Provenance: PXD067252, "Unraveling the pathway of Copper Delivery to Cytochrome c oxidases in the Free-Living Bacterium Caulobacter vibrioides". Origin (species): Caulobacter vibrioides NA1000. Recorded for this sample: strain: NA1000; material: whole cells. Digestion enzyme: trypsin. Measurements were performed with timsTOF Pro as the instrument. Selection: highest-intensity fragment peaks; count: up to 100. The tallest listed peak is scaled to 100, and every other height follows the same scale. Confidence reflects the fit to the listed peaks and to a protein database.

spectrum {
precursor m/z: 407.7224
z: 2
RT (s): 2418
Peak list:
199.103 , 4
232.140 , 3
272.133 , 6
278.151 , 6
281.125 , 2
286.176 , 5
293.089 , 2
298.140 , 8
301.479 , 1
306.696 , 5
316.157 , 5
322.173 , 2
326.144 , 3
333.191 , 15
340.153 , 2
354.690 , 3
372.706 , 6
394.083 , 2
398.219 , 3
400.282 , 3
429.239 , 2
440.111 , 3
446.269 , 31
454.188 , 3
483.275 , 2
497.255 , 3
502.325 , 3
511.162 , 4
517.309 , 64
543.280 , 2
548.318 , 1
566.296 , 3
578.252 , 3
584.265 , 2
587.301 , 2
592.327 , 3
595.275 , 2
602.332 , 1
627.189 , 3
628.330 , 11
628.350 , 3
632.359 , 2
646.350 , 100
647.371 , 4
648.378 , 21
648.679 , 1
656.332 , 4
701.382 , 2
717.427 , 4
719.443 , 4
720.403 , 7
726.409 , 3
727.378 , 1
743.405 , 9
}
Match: APEALTGR, 99%
Mods: none
Formula: C34H59N11O12
Calculated mass: 813.4345 Da
Precursor mass error: -5.2 ppm
Intensity explained: 58%
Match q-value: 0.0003
Protein match: DNA-directed RNA polymerase subunit beta (rpoB, B8GZW7)
Taxon: Caulobacter vibrioides
Residues whose order the peaks leave open: G7-R8
Explained peaks: y2 (232.140), y3 (333.191), y4 (446.269), y5 (517.309), y6 (646.350), y7 (743.405), b3 (298.140), int(ALT) (286.176)